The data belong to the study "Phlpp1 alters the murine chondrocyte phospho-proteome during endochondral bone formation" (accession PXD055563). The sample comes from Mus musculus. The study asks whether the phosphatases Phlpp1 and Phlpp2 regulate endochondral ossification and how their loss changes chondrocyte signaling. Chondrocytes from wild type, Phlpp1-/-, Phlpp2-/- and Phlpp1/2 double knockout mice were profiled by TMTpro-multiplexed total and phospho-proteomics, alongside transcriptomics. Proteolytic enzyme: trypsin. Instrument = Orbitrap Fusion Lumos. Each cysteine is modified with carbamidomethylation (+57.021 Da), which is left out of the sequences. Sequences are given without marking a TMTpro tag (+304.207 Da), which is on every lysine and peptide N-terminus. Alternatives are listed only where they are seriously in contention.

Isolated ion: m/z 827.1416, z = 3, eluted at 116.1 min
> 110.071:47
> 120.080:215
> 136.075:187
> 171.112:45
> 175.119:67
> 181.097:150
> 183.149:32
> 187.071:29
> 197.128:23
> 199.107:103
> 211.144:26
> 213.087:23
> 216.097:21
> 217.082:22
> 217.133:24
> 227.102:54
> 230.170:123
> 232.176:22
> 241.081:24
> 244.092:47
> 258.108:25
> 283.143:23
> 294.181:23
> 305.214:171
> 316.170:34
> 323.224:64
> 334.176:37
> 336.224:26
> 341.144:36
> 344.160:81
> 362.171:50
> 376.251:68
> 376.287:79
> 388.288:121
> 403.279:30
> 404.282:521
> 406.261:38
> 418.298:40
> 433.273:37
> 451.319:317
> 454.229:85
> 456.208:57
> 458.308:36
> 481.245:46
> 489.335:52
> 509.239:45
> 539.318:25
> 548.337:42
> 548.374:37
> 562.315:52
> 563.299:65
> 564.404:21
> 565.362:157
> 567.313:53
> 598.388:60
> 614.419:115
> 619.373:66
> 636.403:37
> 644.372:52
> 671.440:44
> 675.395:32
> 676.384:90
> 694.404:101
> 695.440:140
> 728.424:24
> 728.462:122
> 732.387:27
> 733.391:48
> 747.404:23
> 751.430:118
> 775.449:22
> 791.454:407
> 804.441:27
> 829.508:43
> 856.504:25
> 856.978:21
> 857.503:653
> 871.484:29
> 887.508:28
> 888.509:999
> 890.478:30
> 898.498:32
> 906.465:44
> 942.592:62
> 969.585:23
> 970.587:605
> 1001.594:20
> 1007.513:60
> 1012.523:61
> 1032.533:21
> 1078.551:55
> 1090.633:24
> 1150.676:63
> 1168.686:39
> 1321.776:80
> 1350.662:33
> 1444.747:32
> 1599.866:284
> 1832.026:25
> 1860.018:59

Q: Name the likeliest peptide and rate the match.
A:
1) VPLGGELPTYFLPPENK, probability 99%

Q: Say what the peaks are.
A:
120.080	Imm-F
136.075	Imm-Y
171.112	LG internal
181.097	PT-H2O internal
183.149	PL-CO internal
187.071	GE internal
199.107	PT internal
211.144	PL internal
216.097	EN-CO internal
227.102	PE internal
244.092	EN internal
305.214	whole tag
341.144	PEN internal
344.160	PTY-H2O internal
362.171	PTY internal
376.287	a1
404.282	b1
451.319	y1
454.229	PLGGE internal
509.239	PTYF internal
548.337	y2-NH3
565.362	y2
567.313	PLGGEL internal
614.419	b3
671.440	b4
694.404	y3
728.462	b5
791.454	y4
829.508	a6
857.503	b6
871.484	y5-NH3
888.509	y5
942.592	a7
970.587	b7
1001.594	y6
1150.676	b9-H2O
1168.686	b9

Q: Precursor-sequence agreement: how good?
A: A theoretical m/z of 827.1413 puts the error at +0.4 ppm.